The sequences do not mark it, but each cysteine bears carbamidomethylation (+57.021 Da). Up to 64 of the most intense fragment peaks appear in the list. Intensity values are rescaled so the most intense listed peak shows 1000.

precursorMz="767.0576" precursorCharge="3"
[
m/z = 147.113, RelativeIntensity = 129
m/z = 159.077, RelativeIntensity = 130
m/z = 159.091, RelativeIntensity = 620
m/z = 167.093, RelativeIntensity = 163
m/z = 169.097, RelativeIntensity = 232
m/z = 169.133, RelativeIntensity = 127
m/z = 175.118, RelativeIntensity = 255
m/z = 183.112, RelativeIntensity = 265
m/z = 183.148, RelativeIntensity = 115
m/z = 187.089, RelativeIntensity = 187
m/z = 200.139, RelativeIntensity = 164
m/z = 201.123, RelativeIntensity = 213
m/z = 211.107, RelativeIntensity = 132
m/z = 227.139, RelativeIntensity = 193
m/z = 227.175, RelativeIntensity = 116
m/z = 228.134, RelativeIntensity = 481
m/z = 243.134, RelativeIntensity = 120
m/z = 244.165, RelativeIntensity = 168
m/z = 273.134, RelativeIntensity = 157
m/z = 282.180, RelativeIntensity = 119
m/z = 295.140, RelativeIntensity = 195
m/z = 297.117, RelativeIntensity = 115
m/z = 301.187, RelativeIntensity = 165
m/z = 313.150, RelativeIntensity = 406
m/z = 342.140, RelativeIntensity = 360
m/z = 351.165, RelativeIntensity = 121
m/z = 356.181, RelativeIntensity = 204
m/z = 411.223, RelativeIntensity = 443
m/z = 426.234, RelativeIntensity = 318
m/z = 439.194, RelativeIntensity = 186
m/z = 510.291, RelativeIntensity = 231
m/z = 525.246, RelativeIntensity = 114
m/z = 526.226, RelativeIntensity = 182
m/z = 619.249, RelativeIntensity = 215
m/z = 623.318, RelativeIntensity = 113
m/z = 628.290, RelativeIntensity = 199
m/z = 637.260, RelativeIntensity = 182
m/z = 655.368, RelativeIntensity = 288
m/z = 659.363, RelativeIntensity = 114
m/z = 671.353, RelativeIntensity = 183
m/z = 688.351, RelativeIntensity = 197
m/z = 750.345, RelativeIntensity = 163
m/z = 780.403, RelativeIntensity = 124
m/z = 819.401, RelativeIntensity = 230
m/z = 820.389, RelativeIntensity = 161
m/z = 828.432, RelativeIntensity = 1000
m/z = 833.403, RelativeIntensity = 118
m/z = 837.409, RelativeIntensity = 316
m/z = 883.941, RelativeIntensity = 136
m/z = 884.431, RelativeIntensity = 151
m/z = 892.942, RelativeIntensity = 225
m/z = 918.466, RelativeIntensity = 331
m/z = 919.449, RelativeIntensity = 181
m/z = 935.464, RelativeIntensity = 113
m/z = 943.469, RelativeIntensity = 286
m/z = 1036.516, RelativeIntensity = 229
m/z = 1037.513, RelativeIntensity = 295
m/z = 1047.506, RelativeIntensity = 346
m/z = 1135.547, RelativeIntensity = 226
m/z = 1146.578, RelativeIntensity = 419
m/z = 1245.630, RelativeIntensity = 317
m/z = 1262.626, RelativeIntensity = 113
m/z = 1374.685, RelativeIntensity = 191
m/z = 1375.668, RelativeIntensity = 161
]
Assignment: LNWTEPALEVVEVCRPCVK
Reliability: 0.99
Elemental formula: C101H163N27O30S2
Calculated mass: 2298.1501 Da
Precursor error: +0.4 ppm
Bond coverage: 12 of 18
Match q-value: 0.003
Precursor neutral mass: 2298.151 Da
Specificity: one end was not made by the enzyme
Stretches of unproven order: L1-N2, P6-L8, R15-V18
Peak assignments:
[
m/z = 147.113, RelativeIntensity = 129, ion = y_1
m/z = 159.077, RelativeIntensity = 130, ion = ?
m/z = 159.091, RelativeIntensity = 620, ion = W immonium
m/z = 167.093, RelativeIntensity = 163, ion = ?
m/z = 169.097, RelativeIntensity = 232, ion = int(PA)
m/z = 169.133, RelativeIntensity = 127, ion = ?
m/z = 175.118, RelativeIntensity = 255, ion = ?
m/z = 183.112, RelativeIntensity = 265, ion = ?
m/z = 183.148, RelativeIntensity = 115, ion = ?
m/z = 187.089, RelativeIntensity = 187, ion = ?
m/z = 200.139, RelativeIntensity = 164, ion = a_2
m/z = 201.123, RelativeIntensity = 213, ion = ?
m/z = 211.107, RelativeIntensity = 132, ion = b_2-NH3
m/z = 227.139, RelativeIntensity = 193, ion = ?
m/z = 227.175, RelativeIntensity = 116, ion = ?
m/z = 228.134, RelativeIntensity = 481, ion = b_2
m/z = 243.134, RelativeIntensity = 120, ion = int(LE)
m/z = 244.165, RelativeIntensity = 168, ion = ?
m/z = 273.134, RelativeIntensity = 157, ion = ?
m/z = 282.180, RelativeIntensity = 119, ion = int(PAL)
m/z = 295.140, RelativeIntensity = 195, ion = ?
m/z = 297.117, RelativeIntensity = 115, ion = ?
m/z = 301.187, RelativeIntensity = 165, ion = ?
m/z = 313.150, RelativeIntensity = 406, ion = ?
m/z = 342.140, RelativeIntensity = 360, ion = ?
m/z = 351.165, RelativeIntensity = 121, ion = ?
m/z = 356.181, RelativeIntensity = 204, ion = ?
m/z = 411.223, RelativeIntensity = 443, ion = int(EPAL)
m/z = 426.234, RelativeIntensity = 318, ion = ?
m/z = 439.194, RelativeIntensity = 186, ion = ?
m/z = 510.291, RelativeIntensity = 231, ion = int(PALEV)
m/z = 525.246, RelativeIntensity = 114, ion = ?
m/z = 526.226, RelativeIntensity = 182, ion = ?
m/z = 619.249, RelativeIntensity = 215, ion = ?
m/z = 623.318, RelativeIntensity = 113, ion = y_10++
m/z = 628.290, RelativeIntensity = 199, ion = ?
m/z = 637.260, RelativeIntensity = 182, ion = ?
m/z = 655.368, RelativeIntensity = 288, ion = ?
m/z = 659.363, RelativeIntensity = 114, ion = y_5
m/z = 671.353, RelativeIntensity = 183, ion = ?
m/z = 688.351, RelativeIntensity = 197, ion = ?
m/z = 750.345, RelativeIntensity = 163, ion = ?
m/z = 780.403, RelativeIntensity = 124, ion = ?
m/z = 819.401, RelativeIntensity = 230, ion = y_6
m/z = 820.389, RelativeIntensity = 161, ion = ?
m/z = 828.432, RelativeIntensity = 1000, ion = y_14++
m/z = 833.403, RelativeIntensity = 118, ion = ?
m/z = 837.409, RelativeIntensity = 316, ion = ?
m/z = 883.941, RelativeIntensity = 136, ion = y_15-H2O++
m/z = 884.431, RelativeIntensity = 151, ion = y_15-NH3++
m/z = 892.942, RelativeIntensity = 225, ion = y_15++
m/z = 918.466, RelativeIntensity = 331, ion = y_7
m/z = 919.449, RelativeIntensity = 181, ion = ?
m/z = 935.464, RelativeIntensity = 113, ion = ?
m/z = 943.469, RelativeIntensity = 286, ion = y_16++
m/z = 1036.516, RelativeIntensity = 229, ion = y_17++
m/z = 1037.513, RelativeIntensity = 295, ion = ?
m/z = 1047.506, RelativeIntensity = 346, ion = y_8
m/z = 1135.547, RelativeIntensity = 226, ion = ?
m/z = 1146.578, RelativeIntensity = 419, ion = y_9
m/z = 1245.630, RelativeIntensity = 317, ion = y_10
m/z = 1262.626, RelativeIntensity = 113, ion = ?
m/z = 1374.685, RelativeIntensity = 191, ion = y_11
m/z = 1375.668, RelativeIntensity = 161, ion = ?
]

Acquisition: Sample source (organism): Arabidopsis thaliana. Protease for the digest: trypsin.